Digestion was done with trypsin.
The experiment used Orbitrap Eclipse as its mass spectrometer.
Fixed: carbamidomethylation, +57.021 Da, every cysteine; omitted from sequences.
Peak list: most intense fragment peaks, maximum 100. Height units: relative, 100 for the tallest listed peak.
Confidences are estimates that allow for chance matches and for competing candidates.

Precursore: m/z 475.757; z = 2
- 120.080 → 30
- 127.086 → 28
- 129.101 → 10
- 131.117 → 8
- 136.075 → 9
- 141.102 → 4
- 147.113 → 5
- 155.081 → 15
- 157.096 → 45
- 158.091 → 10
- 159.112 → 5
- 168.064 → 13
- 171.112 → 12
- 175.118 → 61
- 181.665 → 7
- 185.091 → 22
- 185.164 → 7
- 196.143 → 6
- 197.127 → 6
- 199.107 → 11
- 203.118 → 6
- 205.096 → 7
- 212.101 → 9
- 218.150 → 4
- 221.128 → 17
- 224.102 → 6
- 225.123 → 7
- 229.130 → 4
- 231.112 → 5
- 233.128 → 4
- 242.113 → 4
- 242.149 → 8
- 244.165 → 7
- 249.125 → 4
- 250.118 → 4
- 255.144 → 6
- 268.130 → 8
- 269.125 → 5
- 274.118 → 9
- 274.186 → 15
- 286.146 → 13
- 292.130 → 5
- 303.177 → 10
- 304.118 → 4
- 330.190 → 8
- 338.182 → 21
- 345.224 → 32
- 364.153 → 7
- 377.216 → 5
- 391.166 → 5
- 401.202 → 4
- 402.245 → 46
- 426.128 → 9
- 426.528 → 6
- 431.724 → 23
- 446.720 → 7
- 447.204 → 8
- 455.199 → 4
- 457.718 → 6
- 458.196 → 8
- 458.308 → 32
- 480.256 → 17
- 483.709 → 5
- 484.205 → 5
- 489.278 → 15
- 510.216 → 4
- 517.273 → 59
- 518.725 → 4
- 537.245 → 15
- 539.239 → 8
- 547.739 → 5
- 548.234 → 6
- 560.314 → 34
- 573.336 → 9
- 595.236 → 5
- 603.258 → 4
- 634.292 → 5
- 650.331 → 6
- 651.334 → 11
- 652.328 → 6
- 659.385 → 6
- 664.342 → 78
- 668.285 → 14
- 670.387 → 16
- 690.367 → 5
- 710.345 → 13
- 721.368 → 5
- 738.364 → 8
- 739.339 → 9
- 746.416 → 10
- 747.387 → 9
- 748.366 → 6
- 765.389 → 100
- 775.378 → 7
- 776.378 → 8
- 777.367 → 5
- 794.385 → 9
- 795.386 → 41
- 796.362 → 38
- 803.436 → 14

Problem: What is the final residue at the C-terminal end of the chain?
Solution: That is arginine (R).

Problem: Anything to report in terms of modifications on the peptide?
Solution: Negative.

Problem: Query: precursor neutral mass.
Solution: By the relation M = (m/z − 1.00728) × 2, M is 949.499 Da.

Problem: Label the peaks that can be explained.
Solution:
- 175.118: y1 +R
- 303.177: y2 +Q
- 402.245: y3 +V
- 489.278: y4 +S
- 560.314: y5 +A
- 659.385: y6 +V
- 330.190: y6 2+
- 746.416: y7 +S
- 803.436: y8 +G
- 205.096: b2 +FG
- 292.130: b3 +S
- 158.091: y1-NH3
- 286.146: y2-NH3
- 274.118: b3-H2O
- 120.080: immonium F

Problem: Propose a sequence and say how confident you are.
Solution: FGSVASVQR, probability 99%
Probably co-isolated: SPTFDVQR [z=2] - b2 185.091, y4 517.273, b5 548.234, y5 664.342, y6 765.389